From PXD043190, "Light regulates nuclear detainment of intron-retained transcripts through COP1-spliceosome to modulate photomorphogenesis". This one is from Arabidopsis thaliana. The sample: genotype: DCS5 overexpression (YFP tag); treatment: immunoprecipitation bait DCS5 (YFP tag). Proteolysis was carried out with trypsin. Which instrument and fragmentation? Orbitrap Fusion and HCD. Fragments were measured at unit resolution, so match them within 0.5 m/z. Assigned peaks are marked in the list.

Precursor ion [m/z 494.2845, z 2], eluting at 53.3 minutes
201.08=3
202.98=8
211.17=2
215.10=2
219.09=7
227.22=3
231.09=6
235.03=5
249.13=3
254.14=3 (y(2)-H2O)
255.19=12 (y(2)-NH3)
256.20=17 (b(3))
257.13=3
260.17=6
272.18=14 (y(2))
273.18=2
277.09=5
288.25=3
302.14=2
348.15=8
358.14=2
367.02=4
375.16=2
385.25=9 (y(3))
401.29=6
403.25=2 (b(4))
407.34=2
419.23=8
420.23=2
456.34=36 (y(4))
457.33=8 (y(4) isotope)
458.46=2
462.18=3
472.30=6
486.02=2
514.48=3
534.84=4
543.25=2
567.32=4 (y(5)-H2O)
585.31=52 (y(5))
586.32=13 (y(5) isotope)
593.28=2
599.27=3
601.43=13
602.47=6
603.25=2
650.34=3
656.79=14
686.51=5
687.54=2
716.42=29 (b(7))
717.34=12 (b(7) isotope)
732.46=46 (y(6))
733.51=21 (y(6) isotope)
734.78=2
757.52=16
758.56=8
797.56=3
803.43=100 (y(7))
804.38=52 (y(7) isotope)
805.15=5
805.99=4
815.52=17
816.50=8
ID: AIAFEAIPR
Reliability: high
Modified residues: none | Calculated monoisotopic mass: 986.5549 Da | Error: -0.5 ppm | Share of listed intensity explained: 65% | Bond coverage: 6 of 8 | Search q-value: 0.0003 | Measured neutral mass: 986.554 Da | Order not shown by the fragments: A1-I2, P8-R9